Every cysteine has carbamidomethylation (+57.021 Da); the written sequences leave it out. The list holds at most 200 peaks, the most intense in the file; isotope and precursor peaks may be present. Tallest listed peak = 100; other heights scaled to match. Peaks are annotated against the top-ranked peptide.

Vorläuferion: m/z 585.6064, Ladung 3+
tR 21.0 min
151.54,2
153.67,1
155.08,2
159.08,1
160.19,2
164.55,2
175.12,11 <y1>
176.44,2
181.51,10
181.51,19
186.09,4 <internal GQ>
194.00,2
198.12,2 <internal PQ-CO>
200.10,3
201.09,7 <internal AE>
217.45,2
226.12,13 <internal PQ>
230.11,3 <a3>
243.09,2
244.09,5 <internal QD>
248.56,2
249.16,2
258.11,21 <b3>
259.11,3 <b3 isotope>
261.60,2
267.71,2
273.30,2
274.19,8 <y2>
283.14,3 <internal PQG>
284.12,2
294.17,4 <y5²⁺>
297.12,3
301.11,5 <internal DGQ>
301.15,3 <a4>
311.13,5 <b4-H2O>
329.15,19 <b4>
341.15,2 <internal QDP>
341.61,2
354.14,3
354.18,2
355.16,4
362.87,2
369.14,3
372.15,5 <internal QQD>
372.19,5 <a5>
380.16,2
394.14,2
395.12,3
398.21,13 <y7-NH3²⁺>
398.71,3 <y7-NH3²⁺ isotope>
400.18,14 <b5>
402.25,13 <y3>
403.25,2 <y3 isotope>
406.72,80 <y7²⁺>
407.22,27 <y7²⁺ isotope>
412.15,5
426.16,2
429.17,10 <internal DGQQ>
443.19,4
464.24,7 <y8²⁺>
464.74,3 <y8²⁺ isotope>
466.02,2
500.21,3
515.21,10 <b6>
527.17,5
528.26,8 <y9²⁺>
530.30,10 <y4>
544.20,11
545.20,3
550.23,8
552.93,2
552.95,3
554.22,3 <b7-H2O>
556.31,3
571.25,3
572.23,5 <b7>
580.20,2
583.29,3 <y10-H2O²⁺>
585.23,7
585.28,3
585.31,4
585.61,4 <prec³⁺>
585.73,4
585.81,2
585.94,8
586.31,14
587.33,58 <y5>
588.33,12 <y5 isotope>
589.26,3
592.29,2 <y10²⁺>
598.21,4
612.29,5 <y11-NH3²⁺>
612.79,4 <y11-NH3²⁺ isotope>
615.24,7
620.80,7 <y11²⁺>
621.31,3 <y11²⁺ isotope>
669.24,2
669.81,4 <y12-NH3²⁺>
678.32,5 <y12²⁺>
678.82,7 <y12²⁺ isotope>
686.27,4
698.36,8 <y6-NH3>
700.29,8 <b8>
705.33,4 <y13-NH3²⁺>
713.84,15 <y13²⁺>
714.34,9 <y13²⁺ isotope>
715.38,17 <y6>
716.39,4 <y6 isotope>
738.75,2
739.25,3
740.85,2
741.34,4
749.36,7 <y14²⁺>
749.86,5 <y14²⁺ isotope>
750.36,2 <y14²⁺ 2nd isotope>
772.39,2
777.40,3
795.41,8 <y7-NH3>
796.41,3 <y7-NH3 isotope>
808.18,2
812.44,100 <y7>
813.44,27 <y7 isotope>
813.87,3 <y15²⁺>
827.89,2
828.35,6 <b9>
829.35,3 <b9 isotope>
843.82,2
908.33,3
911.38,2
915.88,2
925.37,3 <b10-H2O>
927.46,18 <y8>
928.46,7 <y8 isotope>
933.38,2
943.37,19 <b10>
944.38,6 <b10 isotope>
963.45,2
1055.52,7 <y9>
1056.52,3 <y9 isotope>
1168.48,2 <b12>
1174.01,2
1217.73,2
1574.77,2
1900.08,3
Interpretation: GAEAADGQQDPQGQQVR (confidence 0.99)
Elemental formula: C69H111N25O29 | Share of listed intensity explained: 75% | From protein: Uncharacterized protein (CHLRE_08g383950v5, A0A2K3DI93) | Position in protein: 592-608 | Protein's organism: Chlamydomonas reinhardtii | Residues the ladder does not order: G1-A2

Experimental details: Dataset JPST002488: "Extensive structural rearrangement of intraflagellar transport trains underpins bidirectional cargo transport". The origin of the sample is Chlamydomonas reinhardtii. Sample details: strain: CC-4422 (dhc1b-3, mt+); genotype: dhc1b-3 temperature-sensitive dynein-2 heavy chain mutant; material: cilia; treatment: 34 °C for 10 hours, in situ DSSO cross-linking; medium: Tris-acetate-phosphate (TAP); extract: DSSO cross-linked peptides, size exclusion chromatography fraction; fraction: SEC B12. Cleaved with trypsin. The instrument was Orbitrap Eclipse.